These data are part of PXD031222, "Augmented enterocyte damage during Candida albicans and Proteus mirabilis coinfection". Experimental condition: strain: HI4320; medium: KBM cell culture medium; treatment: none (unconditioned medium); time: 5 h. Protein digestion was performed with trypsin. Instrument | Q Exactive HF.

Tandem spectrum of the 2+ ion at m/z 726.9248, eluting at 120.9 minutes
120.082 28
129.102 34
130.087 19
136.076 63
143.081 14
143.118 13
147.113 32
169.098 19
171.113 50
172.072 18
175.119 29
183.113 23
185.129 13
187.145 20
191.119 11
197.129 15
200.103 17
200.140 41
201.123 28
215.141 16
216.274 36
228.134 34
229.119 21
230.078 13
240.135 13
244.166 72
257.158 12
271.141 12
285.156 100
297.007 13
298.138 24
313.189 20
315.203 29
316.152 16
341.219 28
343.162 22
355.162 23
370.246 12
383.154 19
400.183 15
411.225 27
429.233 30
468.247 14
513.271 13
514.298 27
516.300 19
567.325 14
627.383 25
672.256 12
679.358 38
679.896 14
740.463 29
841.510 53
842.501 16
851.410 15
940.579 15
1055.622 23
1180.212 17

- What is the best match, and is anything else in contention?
  IGNLDVTIIAQAPK - 99%

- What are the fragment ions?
  y1-H2O 129.102 | y1-NH3 130.087 | a2 143.118 | y1 147.113 | b2 171.113 | y2 244.166 | a3 257.158 | AQA internal 271.141 | b3 285.156 | DVT-H2O internal 298.138 | IAQ internal 313.189 | y3 315.203 | DVT internal 316.152 | NLD internal 343.162 | GNLD internal 400.183 | LDVT internal 429.233 | b5 513.271 | y5 514.298 | y6 627.383 | y7 740.463 | y8 841.510 | y9 940.579

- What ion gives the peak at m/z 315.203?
  m/z 315.203 is labelled y3, which refers to the last 3 residues (APK), charge 1+.

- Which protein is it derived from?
  2-C-methyl-D-erythritol 2,4-cyclodiphosphate synthase (ispF, B4F226, Proteus mirabilis), residues 91 to 104.